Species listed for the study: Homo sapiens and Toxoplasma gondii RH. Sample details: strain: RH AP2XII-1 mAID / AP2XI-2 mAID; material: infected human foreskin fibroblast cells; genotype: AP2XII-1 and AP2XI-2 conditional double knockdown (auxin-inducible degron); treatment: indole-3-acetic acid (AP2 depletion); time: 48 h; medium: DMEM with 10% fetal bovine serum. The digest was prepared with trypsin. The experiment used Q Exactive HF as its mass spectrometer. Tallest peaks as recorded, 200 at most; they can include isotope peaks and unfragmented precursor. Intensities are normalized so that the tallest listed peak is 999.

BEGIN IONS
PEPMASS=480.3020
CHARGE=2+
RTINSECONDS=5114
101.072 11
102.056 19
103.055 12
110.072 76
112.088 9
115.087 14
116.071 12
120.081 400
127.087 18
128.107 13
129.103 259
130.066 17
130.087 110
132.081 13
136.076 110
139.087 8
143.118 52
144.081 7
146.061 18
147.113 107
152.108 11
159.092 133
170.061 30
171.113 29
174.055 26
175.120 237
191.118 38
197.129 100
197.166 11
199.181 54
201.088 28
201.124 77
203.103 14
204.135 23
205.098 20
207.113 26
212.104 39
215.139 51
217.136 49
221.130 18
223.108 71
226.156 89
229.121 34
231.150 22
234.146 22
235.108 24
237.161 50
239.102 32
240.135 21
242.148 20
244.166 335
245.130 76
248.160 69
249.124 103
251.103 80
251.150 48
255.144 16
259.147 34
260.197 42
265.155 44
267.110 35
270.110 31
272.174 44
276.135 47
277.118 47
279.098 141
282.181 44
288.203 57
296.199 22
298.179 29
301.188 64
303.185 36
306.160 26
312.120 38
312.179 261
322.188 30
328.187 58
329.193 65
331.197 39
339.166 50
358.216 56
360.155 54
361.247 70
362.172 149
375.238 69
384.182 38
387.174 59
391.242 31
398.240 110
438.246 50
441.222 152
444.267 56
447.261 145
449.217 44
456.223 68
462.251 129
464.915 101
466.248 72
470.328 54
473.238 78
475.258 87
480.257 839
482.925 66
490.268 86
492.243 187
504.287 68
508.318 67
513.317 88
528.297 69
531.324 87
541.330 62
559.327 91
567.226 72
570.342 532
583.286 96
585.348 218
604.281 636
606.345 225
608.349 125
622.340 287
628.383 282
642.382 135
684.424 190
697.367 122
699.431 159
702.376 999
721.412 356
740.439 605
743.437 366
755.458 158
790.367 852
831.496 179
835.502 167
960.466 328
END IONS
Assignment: KFVDILPK (confidence 90%)
Modifications: none
Error: +4.5 ppm
Explained intensity: 16%
Bond coverage: 6 of 7
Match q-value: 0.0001
Protein: SAG-related sequence SRS16A (TGRH88_006910, A0A7J6KCP2)
Stretches of unproven order: none
Peaks accounted for: Imm-F (120.081), y2 (244.166), y1-H2O (129.103), b5-H2O (585.348), y6 (684.424), y7 (831.496), b7-H2O(2+) (398.240), y1-NH3 (130.087), y1 (147.113), y2-H2O (226.156), b4 (490.268), b4-NH3 (473.238), b3 (375.238), b3-NH3 (358.216), y4 (470.328), b2-NH3 (259.147)